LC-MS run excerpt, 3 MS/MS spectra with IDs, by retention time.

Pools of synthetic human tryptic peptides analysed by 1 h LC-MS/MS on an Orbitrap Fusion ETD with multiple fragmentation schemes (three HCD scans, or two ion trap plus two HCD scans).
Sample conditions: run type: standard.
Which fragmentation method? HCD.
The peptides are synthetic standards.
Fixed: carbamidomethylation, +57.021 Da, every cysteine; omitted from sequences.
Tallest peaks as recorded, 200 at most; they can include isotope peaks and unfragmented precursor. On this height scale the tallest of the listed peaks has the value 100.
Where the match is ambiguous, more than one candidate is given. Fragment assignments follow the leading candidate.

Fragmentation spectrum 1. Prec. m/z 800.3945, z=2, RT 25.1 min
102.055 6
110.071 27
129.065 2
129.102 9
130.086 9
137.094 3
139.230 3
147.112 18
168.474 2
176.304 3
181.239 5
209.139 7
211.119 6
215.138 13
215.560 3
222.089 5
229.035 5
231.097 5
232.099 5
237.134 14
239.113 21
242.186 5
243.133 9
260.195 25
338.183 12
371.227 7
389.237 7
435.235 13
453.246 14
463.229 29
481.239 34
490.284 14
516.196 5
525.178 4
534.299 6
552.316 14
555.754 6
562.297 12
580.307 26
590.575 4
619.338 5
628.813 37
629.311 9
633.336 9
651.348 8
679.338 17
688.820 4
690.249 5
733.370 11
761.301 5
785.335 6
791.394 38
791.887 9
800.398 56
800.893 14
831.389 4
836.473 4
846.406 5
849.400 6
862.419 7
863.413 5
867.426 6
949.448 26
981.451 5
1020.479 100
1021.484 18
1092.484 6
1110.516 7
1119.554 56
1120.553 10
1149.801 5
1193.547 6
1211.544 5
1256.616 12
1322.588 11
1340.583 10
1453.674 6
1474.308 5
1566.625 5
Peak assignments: 147.112 is y1 +K; 260.195 is y2 +L; 389.237 is y3 +E; 490.284 is y4 +T; 619.338 is y5 +E; 733.370 is y6 +N; 862.419 is y7 +E; 949.448 is y8 +S; 1020.479 is y9 +A; 1119.554 is y10 +V; 1256.616 is y11 +H; 628.813 is y11++; 679.338 is y12++ +T; 243.133 is b2 +EL; 481.239 is b4 +TH; 580.307 is b5 +V; 651.348 is b6 +A; 867.426 is b8 +SE; 981.451 is b9 +N; 1110.516 is b10 +E; 555.754 is b10++; 1211.544 is b11 +T; 1340.583 is b12 +E; 1453.674 is b13 +L; 129.102 is y1-H2O; 130.086 is y1-NH3; 242.186 is y2-H2O; 371.227 is y3-H2O; 463.229 is b4-H2O; 562.297 is b5-H2O; 633.336 is b6-H2O; 849.400 is b8-H2O; 1092.484 is b10-H2O; 1193.547 is b11-H2O; 1322.588 is b12-H2O; 102.055 is a1; 215.138 is a2; 453.246 is a4; 552.316 is a5; 791.394 is p-H2O++; 800.398 is p++; 209.139 is internal-HV-CO; 211.119 is internal-TH-CO; 231.097 is internal-ET; 237.134 is internal-HV; 239.113 is internal-TH; 338.183 is internal-THV; 110.071 is immonium H; 629.311 is y11++ isotope; 800.893 is p++ isotope; 1021.484 is y9 isotope; 1120.553 is y10 isotope
Interpretation: ELTHVASENETELK
Assignment confidence: 99%
Modifications: none
Chemical formula: C67H110N18O27

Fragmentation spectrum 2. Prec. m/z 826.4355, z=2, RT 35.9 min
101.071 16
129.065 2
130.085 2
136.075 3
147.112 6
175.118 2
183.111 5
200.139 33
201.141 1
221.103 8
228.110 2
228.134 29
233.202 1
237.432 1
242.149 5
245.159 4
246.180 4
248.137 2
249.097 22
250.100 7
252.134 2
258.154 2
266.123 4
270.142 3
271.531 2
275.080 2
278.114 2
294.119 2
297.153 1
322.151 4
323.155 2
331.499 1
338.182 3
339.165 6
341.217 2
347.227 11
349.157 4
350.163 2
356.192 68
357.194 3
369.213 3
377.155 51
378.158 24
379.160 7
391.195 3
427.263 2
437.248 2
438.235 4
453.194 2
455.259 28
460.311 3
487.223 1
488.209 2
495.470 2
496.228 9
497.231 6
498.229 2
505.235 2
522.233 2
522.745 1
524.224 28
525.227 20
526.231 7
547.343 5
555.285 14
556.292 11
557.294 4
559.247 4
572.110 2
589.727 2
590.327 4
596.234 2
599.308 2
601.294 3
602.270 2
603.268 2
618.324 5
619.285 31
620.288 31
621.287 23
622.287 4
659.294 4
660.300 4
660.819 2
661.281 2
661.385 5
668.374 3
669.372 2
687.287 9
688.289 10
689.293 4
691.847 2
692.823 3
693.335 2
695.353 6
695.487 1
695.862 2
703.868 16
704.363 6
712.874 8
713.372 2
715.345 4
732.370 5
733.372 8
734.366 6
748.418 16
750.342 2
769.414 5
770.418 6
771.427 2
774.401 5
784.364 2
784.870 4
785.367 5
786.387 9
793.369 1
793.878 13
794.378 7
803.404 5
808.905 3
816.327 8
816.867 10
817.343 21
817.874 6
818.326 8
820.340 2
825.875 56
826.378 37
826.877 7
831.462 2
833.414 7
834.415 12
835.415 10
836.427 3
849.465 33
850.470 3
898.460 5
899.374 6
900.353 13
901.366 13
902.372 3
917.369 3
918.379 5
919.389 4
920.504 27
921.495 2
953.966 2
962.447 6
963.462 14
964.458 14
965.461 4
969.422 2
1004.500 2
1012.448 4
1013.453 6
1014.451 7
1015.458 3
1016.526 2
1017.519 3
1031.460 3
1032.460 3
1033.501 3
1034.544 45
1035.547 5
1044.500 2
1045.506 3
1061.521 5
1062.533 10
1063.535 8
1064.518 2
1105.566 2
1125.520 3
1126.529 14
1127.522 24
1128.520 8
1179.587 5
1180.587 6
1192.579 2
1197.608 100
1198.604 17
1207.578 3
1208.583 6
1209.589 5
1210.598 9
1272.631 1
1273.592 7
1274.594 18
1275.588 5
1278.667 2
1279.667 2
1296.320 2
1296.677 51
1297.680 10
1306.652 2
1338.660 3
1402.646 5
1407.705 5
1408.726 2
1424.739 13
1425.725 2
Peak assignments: 147.112 is y1 +K; 246.180 is y2 +V; 347.227 is y3 +T; 460.311 is y4 +L; 547.343 is y5 +S; 661.385 is y6 +N; 748.418 is y7 +S; 849.465 is y8 +T; 920.504 is y9 +A; 1034.544 is y10 +N; 1197.608 is y11 +Y; 599.308 is y11++; 1296.677 is y12 +V; 1424.739 is y13 +Q; 712.874 is y13++; 769.414 is y14++ +L; 228.134 is b2 +NL; 356.192 is b3 +Q; 455.259 is b4 +V; 618.324 is b5 +Y; 732.370 is b6 +N; 803.404 is b7 +A; 130.085 is y1-NH3; 831.462 is y8-H2O; 1016.526 is y10-H2O; 1017.519 is y10-NH3; 1179.587 is y11-H2O; 1180.587 is y11-NH3; 1278.667 is y12-H2O; 1407.705 is y13-NH3; 703.868 is y13-H2O++; 338.182 is b3-H2O; 339.165 is b3-NH3; 437.248 is b4-H2O; 438.235 is b4-NH3; 601.294 is b5-NH3; 715.345 is b6-NH3; 200.139 is a2; 427.263 is a4; 590.327 is a5; 242.149 is internal-LQ; 278.114 is internal-YN; 341.217 is internal-LQV; 391.195 is internal-QVY; 505.235 is internal-QVYN; 101.071 is immonium Q; 136.075 is immonium Y; 201.141 is a2 isotope; 357.194 is b3 isotope; 713.372 is y13++ isotope; 850.470 is y8 isotope; 1035.547 is y10 isotope; 1198.604 is y11 isotope; 1279.667 is y12-H2O isotope; 1297.680 is y12 isotope
Interpretation: NLQVYNATSNSLTVK
Assignment confidence: 99%
Modifications: none
Chemical formula: C71H118N20O25

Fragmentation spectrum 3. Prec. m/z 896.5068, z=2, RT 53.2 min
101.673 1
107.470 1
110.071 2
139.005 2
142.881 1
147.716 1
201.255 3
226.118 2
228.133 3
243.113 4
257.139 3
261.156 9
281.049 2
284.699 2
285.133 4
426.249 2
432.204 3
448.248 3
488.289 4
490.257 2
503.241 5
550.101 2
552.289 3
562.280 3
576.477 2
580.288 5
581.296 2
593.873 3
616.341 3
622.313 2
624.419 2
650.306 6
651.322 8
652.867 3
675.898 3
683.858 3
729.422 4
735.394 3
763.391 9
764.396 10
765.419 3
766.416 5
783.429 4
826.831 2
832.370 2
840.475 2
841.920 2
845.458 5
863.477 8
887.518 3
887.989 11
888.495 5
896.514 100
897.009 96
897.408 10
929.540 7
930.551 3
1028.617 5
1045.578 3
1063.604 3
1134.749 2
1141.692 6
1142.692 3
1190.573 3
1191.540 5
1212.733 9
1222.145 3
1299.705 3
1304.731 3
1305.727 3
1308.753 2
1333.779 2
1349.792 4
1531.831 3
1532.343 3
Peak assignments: 261.156 is y2 +NK; 488.289 is y4 +NL; 616.341 is y5 +Q; 729.422 is y6 +L; 929.540 is y8 +SL; 1028.617 is y9 +V; 1141.692 is y10 +L; 1212.733 is y11 +A; 1349.792 is y12 +H; 228.133 is b2 +IN; 580.288 is b5 +NTH; 651.322 is b6 +A; 764.396 is b7 +L; 863.477 is b8 +V; 1063.604 is b10 +SL; 1304.731 is b12 +LQ; 652.867 is b12++; 1531.831 is b14 +NL; 562.280 is b5-H2O; 845.458 is b8-H2O; 1045.578 is b10-H2O; 552.289 is a5; 887.518 is p-H2O++; 887.989 is p-NH3++; 110.071 is immonium H; 581.296 is b5 isotope; 888.495 is p-NH3++ isotope; 930.551 is y8 isotope; 1142.692 is y10 isotope; 1305.727 is b12 isotope
Interpretation: INNTHALVSLLQNLNK
Assignment confidence: 99%
Modifications: none
Chemical formula: C78H134N24O24